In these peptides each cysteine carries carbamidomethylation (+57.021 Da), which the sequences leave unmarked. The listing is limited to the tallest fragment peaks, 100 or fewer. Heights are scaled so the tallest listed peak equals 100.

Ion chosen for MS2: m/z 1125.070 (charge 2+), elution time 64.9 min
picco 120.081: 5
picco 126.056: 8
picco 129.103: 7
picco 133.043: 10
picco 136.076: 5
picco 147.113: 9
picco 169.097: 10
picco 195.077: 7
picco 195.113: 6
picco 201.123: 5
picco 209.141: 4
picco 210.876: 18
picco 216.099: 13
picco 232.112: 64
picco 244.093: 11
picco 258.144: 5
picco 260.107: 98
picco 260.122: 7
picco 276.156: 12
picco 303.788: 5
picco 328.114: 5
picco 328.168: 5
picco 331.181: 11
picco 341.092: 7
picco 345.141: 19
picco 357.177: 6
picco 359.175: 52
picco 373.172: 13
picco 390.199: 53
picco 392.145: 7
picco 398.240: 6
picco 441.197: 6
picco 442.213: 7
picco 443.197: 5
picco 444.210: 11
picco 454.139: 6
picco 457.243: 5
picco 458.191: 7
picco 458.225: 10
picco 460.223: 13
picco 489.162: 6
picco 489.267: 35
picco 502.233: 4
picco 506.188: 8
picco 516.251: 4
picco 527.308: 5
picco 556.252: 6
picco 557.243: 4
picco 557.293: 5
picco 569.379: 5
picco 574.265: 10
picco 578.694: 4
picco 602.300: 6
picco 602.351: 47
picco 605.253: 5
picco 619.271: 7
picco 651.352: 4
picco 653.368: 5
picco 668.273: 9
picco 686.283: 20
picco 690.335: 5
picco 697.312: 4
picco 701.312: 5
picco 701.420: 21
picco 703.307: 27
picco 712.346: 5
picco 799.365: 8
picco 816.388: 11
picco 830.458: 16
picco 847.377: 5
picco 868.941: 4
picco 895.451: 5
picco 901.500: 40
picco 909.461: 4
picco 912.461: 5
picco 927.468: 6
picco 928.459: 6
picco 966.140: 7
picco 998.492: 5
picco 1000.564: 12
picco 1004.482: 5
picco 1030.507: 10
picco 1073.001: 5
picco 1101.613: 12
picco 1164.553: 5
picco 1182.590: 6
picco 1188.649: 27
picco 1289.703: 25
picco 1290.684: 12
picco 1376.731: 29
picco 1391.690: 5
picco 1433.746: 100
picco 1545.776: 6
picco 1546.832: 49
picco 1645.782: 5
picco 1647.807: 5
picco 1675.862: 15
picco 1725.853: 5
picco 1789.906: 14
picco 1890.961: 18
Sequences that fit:
* CVVTNELGSTSTVAEVLVNEK, probability 0.99
Modifications: only the fixed ones; Elemental formula: C94H161N25O36S; Matched intensity: 75%; Cleavages seen: 19 of 20; Protein: Titin-like isoform X3 (LOC116288075, A0A6P8HDK5); Location: 5893-5913; Neutral mass: 2248.125 Da
Marked peaks: 129.10 is y1-H2O, 133.04 is a1, 147.11 is y1, 201.12 is internal VT, 216.10 is internal TN, 232.11 is a2, 244.09 is internal NE, 258.14 is y2-H2O, 260.11 is b2, 276.16 is y2, 331.18 is a3, 345.14 is internal TNE, 357.18 is internal NEL, 359.18 is b3, 373.17 is y3-NH3, 390.20 is y3, 442.21 is b4-H2O, 444.21 is internal VTNE, 458.23 is internal TNEL, 460.22 is b4, 489.27 is y4, 556.25 is b5-H2O, 557.24 is b5-NH3, 574.27 is b5, 602.35 is y5, 686.28 is b6-NH3, 701.42 is y6, 703.31 is b6, 799.37 is b7-NH3, 816.39 is b7, 830.46 is y7, 895.45 is y17^2, 901.50 is y8, 1000.56 is y9, 1101.61 is y10, 1188.65 is y11, 1289.70 is y12, 1376.73 is y13, 1433.75 is y14, 1546.83 is y15, 1647.81 is b16, 1675.86 is y16, 1789.91 is y17, 1890.96 is y18

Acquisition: Source organism: Actinia fragacea. Conditions of this sample: extract: SDT buffer protein extract, trypsin digest. Proteins were proteolysed with trypsin. Spectra from Q Exactive HF, fragmentation method HCD.